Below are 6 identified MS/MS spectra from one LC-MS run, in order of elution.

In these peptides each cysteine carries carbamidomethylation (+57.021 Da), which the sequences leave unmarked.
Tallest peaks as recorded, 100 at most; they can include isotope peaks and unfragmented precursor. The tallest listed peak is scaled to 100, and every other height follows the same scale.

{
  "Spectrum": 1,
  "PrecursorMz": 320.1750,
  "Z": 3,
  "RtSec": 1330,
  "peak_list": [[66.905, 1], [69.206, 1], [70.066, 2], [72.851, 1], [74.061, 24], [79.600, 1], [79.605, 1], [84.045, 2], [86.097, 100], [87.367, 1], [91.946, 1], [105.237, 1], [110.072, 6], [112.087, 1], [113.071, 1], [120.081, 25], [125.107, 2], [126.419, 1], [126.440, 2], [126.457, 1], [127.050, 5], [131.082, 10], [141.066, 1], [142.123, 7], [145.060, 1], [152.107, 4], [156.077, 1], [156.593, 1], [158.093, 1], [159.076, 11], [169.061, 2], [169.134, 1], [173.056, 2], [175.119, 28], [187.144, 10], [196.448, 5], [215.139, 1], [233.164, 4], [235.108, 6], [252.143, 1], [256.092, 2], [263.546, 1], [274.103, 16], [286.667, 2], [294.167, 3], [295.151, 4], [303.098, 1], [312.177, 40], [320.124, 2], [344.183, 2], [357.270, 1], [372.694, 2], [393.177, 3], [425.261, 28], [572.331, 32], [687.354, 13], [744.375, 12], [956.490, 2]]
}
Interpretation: LTGDFIHR
P(correct): 99%
Error: -0.0 ppm
Matched intensity: 86%
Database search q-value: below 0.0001
From protein: Fatty acid synthase subunit beta (SMACR_00840, A0A8S8ZKQ6)
Taxon: Sordaria macrospora
Residues whose order the peaks leave open: L1-T2
Annotated peaks:
y1	175.12
y2	312.18
y2(2+)	156.59
y3	425.26
y4	572.33
y4(2+)	286.67
y5	687.35
y5(2+)	344.18
y6	744.38
y6(2+)	372.69
b2	215.14
y1-17	158.09
y2-18	294.17
y2-17	295.15
a2	187.14
internal-TG-28	131.08
internal-TG-18	141.07
internal-GD-28	145.06
internal-TG	159.08
internal-GD	173.06
internal-TGD-18	256.09
internal-TGD	274.10
internal-GDF	320.12
immonium T	74.06
immonium L/I	86.10
immonium H	110.07
immonium R-17	112.09
immonium F	120.08

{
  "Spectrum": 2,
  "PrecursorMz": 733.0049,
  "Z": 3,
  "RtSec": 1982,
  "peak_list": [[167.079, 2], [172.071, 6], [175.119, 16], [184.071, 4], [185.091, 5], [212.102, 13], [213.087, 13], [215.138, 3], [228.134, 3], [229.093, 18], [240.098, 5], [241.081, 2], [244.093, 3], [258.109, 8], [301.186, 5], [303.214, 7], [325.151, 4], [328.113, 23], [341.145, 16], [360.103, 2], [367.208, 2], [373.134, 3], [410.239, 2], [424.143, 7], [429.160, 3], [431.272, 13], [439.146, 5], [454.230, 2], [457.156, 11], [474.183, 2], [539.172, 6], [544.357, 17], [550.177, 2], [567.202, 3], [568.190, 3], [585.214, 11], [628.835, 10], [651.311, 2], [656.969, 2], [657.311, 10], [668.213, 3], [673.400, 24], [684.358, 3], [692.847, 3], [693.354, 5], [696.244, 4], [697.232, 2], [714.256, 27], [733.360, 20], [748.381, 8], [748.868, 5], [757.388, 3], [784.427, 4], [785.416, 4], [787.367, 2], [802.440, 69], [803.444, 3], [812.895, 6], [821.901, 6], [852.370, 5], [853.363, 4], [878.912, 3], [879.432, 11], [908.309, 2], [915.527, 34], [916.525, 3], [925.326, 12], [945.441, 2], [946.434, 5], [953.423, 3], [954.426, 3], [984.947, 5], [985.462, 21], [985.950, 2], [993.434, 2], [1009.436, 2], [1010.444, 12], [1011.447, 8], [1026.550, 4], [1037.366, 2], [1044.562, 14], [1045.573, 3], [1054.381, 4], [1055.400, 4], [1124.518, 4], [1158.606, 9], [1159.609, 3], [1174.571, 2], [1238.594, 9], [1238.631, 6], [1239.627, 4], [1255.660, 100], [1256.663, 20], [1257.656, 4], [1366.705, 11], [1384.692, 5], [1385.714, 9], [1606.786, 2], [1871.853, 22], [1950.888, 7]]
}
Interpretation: GGNPDDEQEPNEIEELQKR
P(correct): 99%
Error: -0.1 ppm
Matched intensity: 72%
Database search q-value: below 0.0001
From protein: Lon protease homolog 2, peroxisomal (SMACR_00912, A0A8S8ZUX3)
Taxon: Sordaria macrospora
Residues whose order the peaks leave open: G1-N3, D6-Q8
Annotated peaks:
y1	175.12
y2	303.21
y3	431.27
y4	544.36
y5	673.40
y6	802.44
y7	915.53
y8	1044.56
y9	1158.61
y10	1255.66
y11	1384.69
y11(2+)	692.85
y14(2+)	878.91
y15	1871.85
y16(2+)	984.95
b3	229.09
y6-18	784.43
y6-17	785.42
y8-18	1026.55
y10-17	1238.63
y11-18	1366.71
y12-17(2+)	748.38
y13-17(2+)	812.90
y16-18	1950.89
b5-17	424.14
b6-17	539.17
b7-17	668.21
b9-17	925.33
internal-GN	172.07
internal-PD-28	185.09
internal-NP	212.10
internal-PD	213.09
internal-EQ-18	240.10
internal-NE	244.09
internal-EQ	258.11
internal-PDD	328.11
internal-EPN	341.15
internal-DDE	360.10
internal-DEQ	373.13
internal-PNEI	454.23
internal-PDDE	457.16
internal-PDDEQ	585.21
internal-PDDEQE	714.26
y6 isotope	803.44
y7 isotope	916.53
y8 isotope	1045.57
y9 isotope	1159.61
y10-17 isotope	1239.63
y10 isotope	1256.66
y10 2nd isotope	1257.66

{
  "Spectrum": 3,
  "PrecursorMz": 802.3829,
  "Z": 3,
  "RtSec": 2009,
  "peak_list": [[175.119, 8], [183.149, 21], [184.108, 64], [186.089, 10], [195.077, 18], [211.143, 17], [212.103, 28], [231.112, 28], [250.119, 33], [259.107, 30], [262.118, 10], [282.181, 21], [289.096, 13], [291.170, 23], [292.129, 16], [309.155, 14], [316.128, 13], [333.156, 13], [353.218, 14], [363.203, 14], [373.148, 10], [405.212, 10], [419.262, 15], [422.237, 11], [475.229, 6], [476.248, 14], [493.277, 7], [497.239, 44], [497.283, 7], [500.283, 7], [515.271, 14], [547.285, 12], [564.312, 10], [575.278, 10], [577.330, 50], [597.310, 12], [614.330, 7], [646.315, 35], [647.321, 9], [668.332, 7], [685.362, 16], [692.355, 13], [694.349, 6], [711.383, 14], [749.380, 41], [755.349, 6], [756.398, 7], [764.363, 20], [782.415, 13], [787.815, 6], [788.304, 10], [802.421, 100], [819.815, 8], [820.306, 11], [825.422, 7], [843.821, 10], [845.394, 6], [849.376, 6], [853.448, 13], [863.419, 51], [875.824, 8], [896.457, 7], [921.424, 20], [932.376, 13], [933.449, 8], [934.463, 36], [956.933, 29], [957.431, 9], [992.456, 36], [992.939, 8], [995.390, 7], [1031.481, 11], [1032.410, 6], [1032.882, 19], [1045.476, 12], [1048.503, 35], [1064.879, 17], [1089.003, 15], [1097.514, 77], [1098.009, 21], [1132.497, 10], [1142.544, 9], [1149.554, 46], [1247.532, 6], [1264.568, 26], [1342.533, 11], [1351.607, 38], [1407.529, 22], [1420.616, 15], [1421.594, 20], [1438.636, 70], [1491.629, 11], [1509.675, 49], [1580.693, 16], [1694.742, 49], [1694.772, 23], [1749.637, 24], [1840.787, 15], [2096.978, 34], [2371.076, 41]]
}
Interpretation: NPPLAAFNAASSDTNANGDGTKGSK
P(correct): 99%
Error: +0.6 ppm
Matched intensity: 60%
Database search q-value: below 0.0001
From protein: BTB domain-containing protein (SMACR_07310, A0A8S8ZHR1)
Taxon: Sordaria macrospora
Residues whose order the peaks leave open: G20-T21, G23-K25
Annotated peaks:
y3	291.17
y4	419.26
y6	577.33
y7	692.36
y8	749.38
y9	863.42
y10	934.46
y11	1048.50
y12	1149.55
y12(2+)	575.28
y13	1264.57
y14	1351.61
y15	1438.64
y16	1509.68
y16(2+)	755.35
y17	1580.69
y18	1694.77
y19(2+)	921.42
y20(2+)	956.93
y21(2+)	992.46
y22	2096.98
y23(2+)	1097.51
y24(3+)	764.36
b2	212.10
b3	309.16
b4	422.24
b5	493.28
b6	564.31
b7	711.38
b8	825.42
b9	896.46
y11-17	1031.48
y13-17	1247.53
y15-18	1420.62
y15-17	1421.59
y23-17(2+)	1089.00
b2-17	195.08
b3-17	292.13
b4-17	405.21
b5-17	476.25
b6-17	547.29
b7-17	694.35
a2	184.11
internal-PL-28	183.15
internal-PL	211.14
internal-FN	262.12
internal-PLA	282.18
internal-AFN	333.16
internal-PLAA	353.22
internal-PLAAF	500.28
internal-PLAAFN	614.33
y20(2+) isotope	957.43
y23(2+) isotope	1098.01

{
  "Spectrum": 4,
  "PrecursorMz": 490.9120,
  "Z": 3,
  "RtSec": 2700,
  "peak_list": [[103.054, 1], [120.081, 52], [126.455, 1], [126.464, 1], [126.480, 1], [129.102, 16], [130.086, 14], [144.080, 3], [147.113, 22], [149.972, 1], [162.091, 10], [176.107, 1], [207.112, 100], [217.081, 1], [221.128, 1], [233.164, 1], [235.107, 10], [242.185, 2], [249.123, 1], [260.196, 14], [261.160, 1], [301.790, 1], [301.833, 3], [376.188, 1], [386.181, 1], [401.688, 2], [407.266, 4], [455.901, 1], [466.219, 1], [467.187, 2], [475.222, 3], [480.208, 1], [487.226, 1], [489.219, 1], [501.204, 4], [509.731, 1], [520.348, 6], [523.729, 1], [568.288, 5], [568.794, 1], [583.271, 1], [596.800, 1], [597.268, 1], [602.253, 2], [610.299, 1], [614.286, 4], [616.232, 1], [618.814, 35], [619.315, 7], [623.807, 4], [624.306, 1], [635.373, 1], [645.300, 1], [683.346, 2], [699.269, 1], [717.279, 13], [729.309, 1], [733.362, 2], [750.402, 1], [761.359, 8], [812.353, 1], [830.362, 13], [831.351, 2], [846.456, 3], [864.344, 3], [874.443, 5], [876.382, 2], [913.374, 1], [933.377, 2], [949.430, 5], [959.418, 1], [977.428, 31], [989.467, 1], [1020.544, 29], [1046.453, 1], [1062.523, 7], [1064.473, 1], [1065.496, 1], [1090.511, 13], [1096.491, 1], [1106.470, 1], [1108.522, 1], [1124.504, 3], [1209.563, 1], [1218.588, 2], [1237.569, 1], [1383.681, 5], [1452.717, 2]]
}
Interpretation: SFTDNRDDLFLK
P(correct): 99%
Error: -0.6 ppm
Matched intensity: 67%
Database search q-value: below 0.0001
From protein: EDC4-like protein pdc1 beta-propeller domain-containing protein (SMACR_04128, A0A8S8ZG54)
Taxon: Sordaria macrospora
Residues whose order the peaks leave open: N5-R6
Annotated peaks:
y1	147.11
y2	260.20
y3	407.27
y4	520.35
y5	635.37
y6	750.40
y8	1020.54
y9(2+)	568.29
y10(2+)	618.81
y11	1383.68
b2	235.11
y1-18	129.10
y1-17	130.09
y2-18	242.19
y10-17(2+)	610.30
y11-18(2+)	683.35
b8-18(2+)	467.19
b9-18	1046.45
b9-18(2+)	523.73
b10-18(2+)	597.27
a2	207.11
internal-TD	217.08
internal-FT-28	221.13
internal-LF-28	233.16
internal-FT	249.12
internal-LF	261.16
internal-DLF	376.19
internal-TDNR	487.23
internal-DNRD	501.20
immonium F	120.08
y9(2+) isotope	568.79
y10(2+) isotope	619.32

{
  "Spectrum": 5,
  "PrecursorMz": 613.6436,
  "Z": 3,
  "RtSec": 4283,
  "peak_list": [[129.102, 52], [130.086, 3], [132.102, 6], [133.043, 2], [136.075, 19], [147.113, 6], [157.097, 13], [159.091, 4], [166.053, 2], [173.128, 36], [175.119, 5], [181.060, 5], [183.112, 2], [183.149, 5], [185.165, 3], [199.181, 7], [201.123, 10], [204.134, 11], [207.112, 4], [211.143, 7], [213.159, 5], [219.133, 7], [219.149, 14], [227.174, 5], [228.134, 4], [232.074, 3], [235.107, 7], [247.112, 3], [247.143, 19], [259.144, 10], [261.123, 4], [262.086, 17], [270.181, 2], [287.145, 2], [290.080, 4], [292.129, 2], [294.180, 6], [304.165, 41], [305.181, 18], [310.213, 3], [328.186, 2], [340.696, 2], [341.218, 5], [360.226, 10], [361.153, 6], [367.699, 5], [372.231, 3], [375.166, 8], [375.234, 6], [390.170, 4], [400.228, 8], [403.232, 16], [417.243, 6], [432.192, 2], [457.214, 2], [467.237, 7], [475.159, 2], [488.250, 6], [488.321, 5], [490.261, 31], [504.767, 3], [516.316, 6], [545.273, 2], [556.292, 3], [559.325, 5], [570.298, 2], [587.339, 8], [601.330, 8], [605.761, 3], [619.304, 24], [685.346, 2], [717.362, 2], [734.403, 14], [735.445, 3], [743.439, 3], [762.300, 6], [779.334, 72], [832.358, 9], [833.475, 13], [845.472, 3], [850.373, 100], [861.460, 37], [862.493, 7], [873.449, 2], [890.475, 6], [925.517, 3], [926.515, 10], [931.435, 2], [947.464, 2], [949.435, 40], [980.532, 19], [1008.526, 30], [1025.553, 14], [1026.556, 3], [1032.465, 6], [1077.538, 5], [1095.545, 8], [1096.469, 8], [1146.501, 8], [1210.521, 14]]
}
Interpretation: GVFVLLNM[Oxidation]VACEGQTGK
P(correct): 99%
Error: +1.3 ppm
Matched intensity: 60%
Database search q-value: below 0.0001
From protein: UNC-45/Cro1/She4 central domain-containing protein (SMACR_08804, A0A8S8ZGG1)
Taxon: Sordaria macrospora
Residues whose order the peaks leave open: G1-V2, G13-Q14
Annotated peaks:
y1	147.11
y2	204.13
y3	305.18
y5	490.26
y6	619.30
y7	779.33
y7(2+)	390.17
y8	850.37
y9	949.44
y10	1096.47
y11	1210.52
y11(2+)	605.76
b2	157.10
b3	304.17
b4	403.23
b5	516.32
b7	743.44
b8	890.48
y1-17	130.09
y7-17	762.30
y8-18	832.36
y9-18	931.44
b8-17	873.45
a2	129.10
a5	488.32
internal-VL-28	185.17
internal-LL-28	199.18
internal-VL	213.16
internal-VF-28	219.15
internal-LL	227.17
internal-LN	228.13
internal-AC	232.07
internal-M[Oxidation]V	247.11
internal-VF	247.14
internal-NM[Oxidation]	262.09
internal-CE	290.08
internal-LLN	341.22
internal-FVL	360.23
internal-NM[Oxidation]V	361.15
internal-LNM[Oxidation]	375.17
internal-NM[Oxidation]VA	432.19
internal-CEGQ	475.16
internal-LLNM[Oxidation]	488.25
immonium C(cam)	133.04

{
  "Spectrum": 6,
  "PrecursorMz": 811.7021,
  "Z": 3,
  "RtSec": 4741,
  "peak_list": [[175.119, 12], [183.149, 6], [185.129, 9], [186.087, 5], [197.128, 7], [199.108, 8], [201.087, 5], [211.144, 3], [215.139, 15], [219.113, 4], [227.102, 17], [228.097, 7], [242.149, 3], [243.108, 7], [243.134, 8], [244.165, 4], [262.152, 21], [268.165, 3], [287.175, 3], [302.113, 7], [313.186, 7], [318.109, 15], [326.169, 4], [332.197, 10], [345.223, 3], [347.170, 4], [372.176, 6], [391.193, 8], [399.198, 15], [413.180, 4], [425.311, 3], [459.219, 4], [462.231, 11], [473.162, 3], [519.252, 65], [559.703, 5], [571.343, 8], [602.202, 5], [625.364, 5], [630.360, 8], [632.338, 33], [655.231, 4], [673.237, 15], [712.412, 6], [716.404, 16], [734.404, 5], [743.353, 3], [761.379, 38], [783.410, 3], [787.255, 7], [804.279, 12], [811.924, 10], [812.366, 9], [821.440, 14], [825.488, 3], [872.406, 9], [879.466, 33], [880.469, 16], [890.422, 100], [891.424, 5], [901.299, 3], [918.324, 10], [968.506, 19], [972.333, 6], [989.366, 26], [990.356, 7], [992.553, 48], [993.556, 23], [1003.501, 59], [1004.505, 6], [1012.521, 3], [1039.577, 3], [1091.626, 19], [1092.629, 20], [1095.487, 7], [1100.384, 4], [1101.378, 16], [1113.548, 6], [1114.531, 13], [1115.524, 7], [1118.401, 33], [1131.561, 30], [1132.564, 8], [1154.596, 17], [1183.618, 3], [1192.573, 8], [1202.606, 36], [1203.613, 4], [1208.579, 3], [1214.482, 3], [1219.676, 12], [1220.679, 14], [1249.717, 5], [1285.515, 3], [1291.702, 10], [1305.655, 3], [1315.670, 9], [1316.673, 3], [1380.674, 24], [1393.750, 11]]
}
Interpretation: NQDDEAMNAELAQIEELGAESR
P(correct): 99%
Error: +3.4 ppm
Matched intensity: 55%
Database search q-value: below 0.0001
From protein: Uncharacterized protein (SMACR_03141, A0A8S8ZUA6)
Taxon: Sordaria macrospora
Residues whose order the peaks leave open: N1-Q2
Annotated peaks:
y1	175.12
y2	262.15
y3	391.19
y4	462.23
y5	519.25
y6	632.34
y7	761.38
y8	890.42
y9	1003.50
y10	1131.56
y11	1202.61
y12	1315.67
b2	243.11
b4	473.16
b5	602.20
b6	673.24
b7	804.28
b8	918.32
b9	989.37
b10	1118.40
y7-18	743.35
y8-18	872.41
y10-18	1113.55
y10-17	1114.53
b6-18	655.23
b7-17	787.26
b8-17	901.30
b9-17	972.33
b10-18	1100.38
b10-17	1101.38
b11-17	1214.48
b12-17	1285.52
internal-LA	185.13
internal-NA	186.09
internal-EA	201.09
internal-QI	242.15
internal-LAQ	313.19
internal-IEE	372.18
y8 isotope	891.42
y9 isotope	1004.51
y10 isotope	1132.56
y11 isotope	1203.61
y12 isotope	1316.67
Likely interfering peptide: EIPEWFSYPEVVK [z=2] - b2 243.13, y5 571.34, y6 734.40, y7 821.44, y8 968.51, y11 1380.67

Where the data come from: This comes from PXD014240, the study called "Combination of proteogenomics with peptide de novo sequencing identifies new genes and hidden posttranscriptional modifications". The sample derives from Sordaria macrospora. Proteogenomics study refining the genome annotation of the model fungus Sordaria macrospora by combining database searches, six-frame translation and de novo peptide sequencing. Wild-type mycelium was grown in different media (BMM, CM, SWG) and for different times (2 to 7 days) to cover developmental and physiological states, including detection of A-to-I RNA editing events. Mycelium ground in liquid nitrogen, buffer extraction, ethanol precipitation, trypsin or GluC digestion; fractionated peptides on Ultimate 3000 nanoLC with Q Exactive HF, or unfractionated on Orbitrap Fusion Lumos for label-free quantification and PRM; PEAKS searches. Digest: trypsin.